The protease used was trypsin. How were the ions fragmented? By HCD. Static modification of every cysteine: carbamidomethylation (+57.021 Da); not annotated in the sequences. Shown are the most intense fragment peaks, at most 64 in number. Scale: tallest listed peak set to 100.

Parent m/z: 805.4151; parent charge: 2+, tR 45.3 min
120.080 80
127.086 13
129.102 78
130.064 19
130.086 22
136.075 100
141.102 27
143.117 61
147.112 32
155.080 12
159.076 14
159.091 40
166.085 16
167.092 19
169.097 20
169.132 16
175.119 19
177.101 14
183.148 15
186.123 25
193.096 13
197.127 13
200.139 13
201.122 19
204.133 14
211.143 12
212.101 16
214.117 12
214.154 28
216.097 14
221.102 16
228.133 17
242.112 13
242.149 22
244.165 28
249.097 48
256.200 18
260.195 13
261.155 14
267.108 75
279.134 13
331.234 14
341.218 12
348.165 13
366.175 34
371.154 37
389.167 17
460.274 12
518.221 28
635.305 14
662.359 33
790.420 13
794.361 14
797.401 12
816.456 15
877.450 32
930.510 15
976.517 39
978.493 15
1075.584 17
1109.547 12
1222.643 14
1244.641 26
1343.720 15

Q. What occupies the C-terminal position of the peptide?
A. The residue is lysine (K).

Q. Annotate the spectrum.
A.
147.112  y1 +K
260.195  y2 +L
331.234  y3 +A
460.274  y4 +E
816.456  y7 +WAV
1244.641  y11
1343.720  y12 +V
267.108  b2 +EH
366.175  b3 +V
794.361  b7
129.102  y1-H2O
130.086  y1-NH3
249.097  b2-H2O
348.165  b3-H2O
159.091  imm(W)

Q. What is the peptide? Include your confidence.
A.
#1 EHVEEAVWAVEALK (confidence 99%)

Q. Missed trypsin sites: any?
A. Zero.